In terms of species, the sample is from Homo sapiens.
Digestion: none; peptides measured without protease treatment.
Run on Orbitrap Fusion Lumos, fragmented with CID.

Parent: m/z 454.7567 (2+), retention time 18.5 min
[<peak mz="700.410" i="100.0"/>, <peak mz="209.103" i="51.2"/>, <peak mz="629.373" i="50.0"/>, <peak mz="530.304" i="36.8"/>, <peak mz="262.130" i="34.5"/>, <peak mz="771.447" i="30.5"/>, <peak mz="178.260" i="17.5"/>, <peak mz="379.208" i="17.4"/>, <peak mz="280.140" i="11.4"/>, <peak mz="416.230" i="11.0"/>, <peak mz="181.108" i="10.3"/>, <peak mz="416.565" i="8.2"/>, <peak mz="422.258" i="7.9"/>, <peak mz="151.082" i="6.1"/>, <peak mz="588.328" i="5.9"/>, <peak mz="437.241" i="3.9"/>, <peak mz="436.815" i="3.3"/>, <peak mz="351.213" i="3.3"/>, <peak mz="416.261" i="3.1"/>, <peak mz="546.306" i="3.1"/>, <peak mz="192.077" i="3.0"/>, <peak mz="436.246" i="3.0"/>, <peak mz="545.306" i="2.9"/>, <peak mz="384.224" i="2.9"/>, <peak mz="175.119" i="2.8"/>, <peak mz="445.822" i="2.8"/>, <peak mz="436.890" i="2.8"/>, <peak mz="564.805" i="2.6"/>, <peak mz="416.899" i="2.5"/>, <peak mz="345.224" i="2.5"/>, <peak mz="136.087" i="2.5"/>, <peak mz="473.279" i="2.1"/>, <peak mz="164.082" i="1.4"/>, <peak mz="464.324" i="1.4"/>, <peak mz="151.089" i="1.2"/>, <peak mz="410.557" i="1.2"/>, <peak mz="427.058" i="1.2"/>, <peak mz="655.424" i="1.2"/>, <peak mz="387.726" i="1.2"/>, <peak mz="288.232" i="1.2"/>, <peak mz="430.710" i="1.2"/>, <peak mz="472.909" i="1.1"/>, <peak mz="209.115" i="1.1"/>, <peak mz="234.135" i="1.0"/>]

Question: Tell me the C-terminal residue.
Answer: Arginine, written R.

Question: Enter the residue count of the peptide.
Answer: The peptide has 9 residues.

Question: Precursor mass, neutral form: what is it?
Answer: First m/z − 1.00728, then × 2: 907.499 Da.

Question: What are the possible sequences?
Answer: HAAVGQLGR, 99%

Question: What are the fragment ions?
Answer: 175.119 = y1 | 345.224 = y3 | 473.279 = y4 | 530.304 = y5 | 629.373 = y6 | 700.410 = y7 | 771.447 = y8 | 209.103 = b2 | 280.140 = b3 | 379.208 = b4 | 262.130 = b3-H2O | 181.108 = a2 | 351.213 = a4

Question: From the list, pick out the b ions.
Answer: b2, b3 and b4.